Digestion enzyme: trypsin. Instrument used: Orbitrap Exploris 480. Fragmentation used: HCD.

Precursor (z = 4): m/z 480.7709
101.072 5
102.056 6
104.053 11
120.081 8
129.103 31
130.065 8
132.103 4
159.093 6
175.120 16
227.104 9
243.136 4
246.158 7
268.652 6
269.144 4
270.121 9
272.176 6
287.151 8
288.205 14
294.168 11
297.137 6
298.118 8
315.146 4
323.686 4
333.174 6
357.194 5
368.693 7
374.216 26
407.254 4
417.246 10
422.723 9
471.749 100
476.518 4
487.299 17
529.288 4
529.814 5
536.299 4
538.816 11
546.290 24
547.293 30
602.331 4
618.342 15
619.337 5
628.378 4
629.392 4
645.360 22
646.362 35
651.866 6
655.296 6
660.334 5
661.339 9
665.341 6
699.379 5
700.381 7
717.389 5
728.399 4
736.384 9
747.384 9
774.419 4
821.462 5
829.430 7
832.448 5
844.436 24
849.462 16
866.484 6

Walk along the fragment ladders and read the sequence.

Neutral precursor mass: 1919.054 Da, from m/z 480.7709 at charge 4+.

y ions in order from the C-terminus, measured from water plus a proton (19.018):
y1 175.120: +156.102 = R
y2 246.158: +71.038 = A
y3 374.216: +128.058 = Q
y4 487.299: +113.083 = L/I
y5 618.342: +131.043 = M
y6 747.384: +129.042 = E
y7 844.436: +97.052 = P
What remains between the final y ion and the whole peptide (MH+)? 1075.63 = an open gap

b ladder as read from the N-terminus, with a proton (1.007) as the base:
b2 294.168: +293.161 = possibly H + R
b3 407.254: +113.086 = L/I
b4 536.299: +129.045 = E
b5 665.341: +129.042 = E
b6 736.384: +71.043 = A
b7 849.462: +113.078 = L/I

b 849.462 plus y 844.436 differs from the neutral mass plus two protons by 227.17 = possibly K + V

What the steps support is (293.161 Da)LEEAL(227.17 Da)PEMLQAR; they leave the rest open. Mass does not tell L from I, so L stands for either.

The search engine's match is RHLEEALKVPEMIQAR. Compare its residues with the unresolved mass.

The gap of 293.161 is RH, calculated 293.160.
The gap of 227.17 is KV, calculated 227.163.
Peptide mass: 1919.041 Da (calculated).

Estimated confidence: near certain
Interpreted peaks: 175.120 y1, 246.158 y2, 374.216 y3, 487.299 y4, 618.342 y5, 747.384 y6, 844.436 y7, 422.723 y7^2+, 294.168 b2, 407.254 b3, 536.299 b4, 268.652 b4^2+, 665.341 b5, 333.174 b5^2+, 736.384 b6, 368.693 b6^2+, 849.462 b7, 538.816 b9^2+, 651.866 b11^2+, 717.389 b12^2+, 357.194 y3-NH3, 529.814 b9-H2O^2+, 821.462 a7, 476.518 prec-NH3^4+, 101.072 Imm-Q, 102.056 Imm-E, 104.053 Imm-M